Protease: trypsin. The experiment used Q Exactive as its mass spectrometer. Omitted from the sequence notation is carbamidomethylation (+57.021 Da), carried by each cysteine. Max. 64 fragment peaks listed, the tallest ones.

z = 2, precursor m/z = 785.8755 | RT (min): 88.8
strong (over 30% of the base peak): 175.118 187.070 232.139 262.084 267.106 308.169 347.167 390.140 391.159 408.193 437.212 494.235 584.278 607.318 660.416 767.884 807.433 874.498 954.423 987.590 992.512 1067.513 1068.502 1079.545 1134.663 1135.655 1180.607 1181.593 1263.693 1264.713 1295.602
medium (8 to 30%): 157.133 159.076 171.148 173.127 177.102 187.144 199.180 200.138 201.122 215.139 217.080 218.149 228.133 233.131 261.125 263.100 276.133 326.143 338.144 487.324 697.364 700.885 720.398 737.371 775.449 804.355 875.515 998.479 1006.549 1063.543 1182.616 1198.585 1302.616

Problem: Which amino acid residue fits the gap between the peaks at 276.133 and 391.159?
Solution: The residue matching the gap of 115.026 is aspartate (D), residue mass 115.027.

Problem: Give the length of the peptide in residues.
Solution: Its length is 15 residues.

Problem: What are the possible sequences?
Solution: {"AGFDTSGQSILFDGR": "almost certain, 99%"}

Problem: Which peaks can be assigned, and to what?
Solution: y1 (175.118) | y2 (232.139) | y3 (347.167) | y4 (494.235) | y5 (607.318) | y6 (720.398) | y7 (807.433) | y9 (992.512) | y10 (1079.545) | b3 (276.133) | b4 (391.159)

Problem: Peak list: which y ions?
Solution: y1, y2, y3, y4, y5, y6, y7, y9 and y10.

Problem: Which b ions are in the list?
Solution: b3 and b4.